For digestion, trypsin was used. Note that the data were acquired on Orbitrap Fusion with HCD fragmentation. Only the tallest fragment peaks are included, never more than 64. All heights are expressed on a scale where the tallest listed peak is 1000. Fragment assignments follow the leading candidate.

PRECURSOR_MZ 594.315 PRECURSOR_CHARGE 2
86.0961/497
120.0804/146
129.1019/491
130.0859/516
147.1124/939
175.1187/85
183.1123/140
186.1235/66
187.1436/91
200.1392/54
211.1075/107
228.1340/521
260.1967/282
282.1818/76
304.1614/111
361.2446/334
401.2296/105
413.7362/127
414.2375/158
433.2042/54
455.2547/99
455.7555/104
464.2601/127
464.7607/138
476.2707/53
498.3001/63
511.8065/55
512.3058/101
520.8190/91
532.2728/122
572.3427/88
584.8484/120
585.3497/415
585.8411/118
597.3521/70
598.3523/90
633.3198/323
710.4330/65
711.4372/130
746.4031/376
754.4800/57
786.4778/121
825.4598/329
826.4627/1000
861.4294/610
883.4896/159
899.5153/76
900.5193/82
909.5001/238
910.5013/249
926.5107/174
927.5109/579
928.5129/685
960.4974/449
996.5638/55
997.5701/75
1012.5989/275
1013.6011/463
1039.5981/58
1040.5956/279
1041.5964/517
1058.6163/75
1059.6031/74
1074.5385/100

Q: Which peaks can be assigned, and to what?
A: immonium L/I at 86.0961 | y1 at 175.1187 | a2 at 200.1392 | b2-NH3 at 211.1075 | b2 at 228.1340 | y2 at 304.1614 | y3 at 433.2042 | y4 at 532.2728 | y5 at 633.3198 | y6 at 746.4031 | y7 at 861.4294 | y8 at 960.4974 | y9 at 1074.5385

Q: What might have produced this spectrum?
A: LNVDLTVEER (confidence 99%)
Likely also present: FPRPVLDTLK (2+, m/z 593.35): y1 at 147.1124 | y2 at 260.1967 | y3 at 361.2446 | b3 at 401.2296 | y4 at 476.2707 | b5 at 597.3521 | b6 at 710.4330 | b7 at 825.4598 | b8 at 926.5107 | b9 at 1039.5981